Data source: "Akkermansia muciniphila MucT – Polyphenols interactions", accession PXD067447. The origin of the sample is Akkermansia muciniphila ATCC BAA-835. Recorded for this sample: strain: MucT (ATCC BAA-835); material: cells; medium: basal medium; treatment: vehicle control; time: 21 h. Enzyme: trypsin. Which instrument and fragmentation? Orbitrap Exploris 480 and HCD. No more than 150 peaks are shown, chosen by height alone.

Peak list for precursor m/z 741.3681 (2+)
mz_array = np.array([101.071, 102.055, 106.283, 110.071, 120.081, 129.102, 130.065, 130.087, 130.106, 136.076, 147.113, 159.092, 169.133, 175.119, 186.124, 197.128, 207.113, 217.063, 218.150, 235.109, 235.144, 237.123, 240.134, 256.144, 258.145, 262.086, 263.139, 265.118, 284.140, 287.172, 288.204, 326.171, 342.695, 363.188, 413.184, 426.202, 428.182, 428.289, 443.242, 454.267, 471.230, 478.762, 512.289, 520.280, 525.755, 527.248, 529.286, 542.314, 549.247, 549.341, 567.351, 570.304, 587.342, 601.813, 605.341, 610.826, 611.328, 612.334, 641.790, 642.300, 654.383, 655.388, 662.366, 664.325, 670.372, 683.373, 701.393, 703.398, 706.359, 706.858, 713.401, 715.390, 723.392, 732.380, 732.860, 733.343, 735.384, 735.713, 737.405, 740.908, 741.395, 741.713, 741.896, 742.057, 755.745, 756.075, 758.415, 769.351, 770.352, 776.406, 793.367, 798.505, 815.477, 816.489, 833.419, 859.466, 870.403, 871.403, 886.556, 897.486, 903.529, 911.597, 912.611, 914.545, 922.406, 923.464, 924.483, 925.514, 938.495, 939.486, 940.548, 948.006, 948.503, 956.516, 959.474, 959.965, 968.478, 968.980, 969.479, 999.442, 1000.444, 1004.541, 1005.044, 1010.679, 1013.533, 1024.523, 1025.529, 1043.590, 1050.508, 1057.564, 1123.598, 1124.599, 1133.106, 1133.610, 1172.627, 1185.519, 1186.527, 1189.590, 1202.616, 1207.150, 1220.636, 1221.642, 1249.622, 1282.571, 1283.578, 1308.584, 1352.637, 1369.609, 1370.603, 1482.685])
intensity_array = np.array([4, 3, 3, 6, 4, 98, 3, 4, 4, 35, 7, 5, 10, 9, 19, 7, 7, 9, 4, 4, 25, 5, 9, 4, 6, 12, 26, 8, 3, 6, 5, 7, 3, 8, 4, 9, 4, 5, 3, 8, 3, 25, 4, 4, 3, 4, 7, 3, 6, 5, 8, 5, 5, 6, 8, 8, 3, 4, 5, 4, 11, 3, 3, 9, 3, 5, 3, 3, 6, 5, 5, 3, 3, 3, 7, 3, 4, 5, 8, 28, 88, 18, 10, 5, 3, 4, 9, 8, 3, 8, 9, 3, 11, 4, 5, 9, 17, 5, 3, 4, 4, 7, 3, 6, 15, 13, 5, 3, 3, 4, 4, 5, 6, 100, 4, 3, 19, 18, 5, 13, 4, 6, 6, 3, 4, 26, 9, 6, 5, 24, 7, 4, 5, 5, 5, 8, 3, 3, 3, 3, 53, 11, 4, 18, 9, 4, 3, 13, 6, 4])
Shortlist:
1) M[Oxidation]NPVTFNC[Propionamide]TVLR - 70%
Observed mass: 1480.722 Da
What each peak is: 1220.636 [y10+] | 1024.523 [y8+] | 923.464 [y7+] | 262.086 [b2+] | 1221.642 [y10+ iso1] | 175.119 [y1+] | 1025.529 [y8+ iso1] | 776.406 [y6+] | 610.826 [y10++] | 1123.598 [y9+] | 732.860 [p-NH3++] | 601.813 [y10-H2O++] | 288.204 [y2+] | 120.081 [immonium F] | 1124.599 [y9+ iso1] | 662.366 [y5+] | 611.328 [y10++ iso1]